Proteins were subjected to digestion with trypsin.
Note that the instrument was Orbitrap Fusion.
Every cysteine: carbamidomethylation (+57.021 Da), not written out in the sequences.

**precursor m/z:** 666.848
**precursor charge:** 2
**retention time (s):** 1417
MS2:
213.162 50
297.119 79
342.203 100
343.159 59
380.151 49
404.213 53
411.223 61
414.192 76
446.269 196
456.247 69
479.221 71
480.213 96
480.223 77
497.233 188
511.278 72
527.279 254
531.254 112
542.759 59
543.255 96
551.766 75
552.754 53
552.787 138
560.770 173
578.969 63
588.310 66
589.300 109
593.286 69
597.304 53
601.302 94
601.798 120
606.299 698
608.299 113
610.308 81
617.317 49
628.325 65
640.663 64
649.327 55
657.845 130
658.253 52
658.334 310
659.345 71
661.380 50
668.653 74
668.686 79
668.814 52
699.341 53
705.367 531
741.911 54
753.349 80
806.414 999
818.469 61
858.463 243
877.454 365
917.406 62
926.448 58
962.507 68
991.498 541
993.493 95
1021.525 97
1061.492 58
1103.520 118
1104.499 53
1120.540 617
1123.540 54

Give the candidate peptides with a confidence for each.
IVENATVCGLTR [almost certain]

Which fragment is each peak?
b2 at 213.162 | b3 at 342.203 | internal VEN at 343.159 | y4 at 446.269 | b4 at 456.247 | b5 at 527.279 | y10-H2O++ at 551.766 | y10++ at 560.770 | y11-H2O++ at 601.302 | y11-NH3++ at 601.798 | y5 at 606.299 | y11++ at 610.308 | b6 at 628.325 | p-H2O++ at 657.845 | p-NH3++ at 658.334 | y6 at 705.367 | y7 at 806.414 | y8 at 877.454 | b9-H2O at 926.448 | y9 at 991.498 | y10-NH3 at 1103.520 | y10 at 1120.540

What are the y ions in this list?
y4, y5, y6, y7, y8, y9, y10 and y11.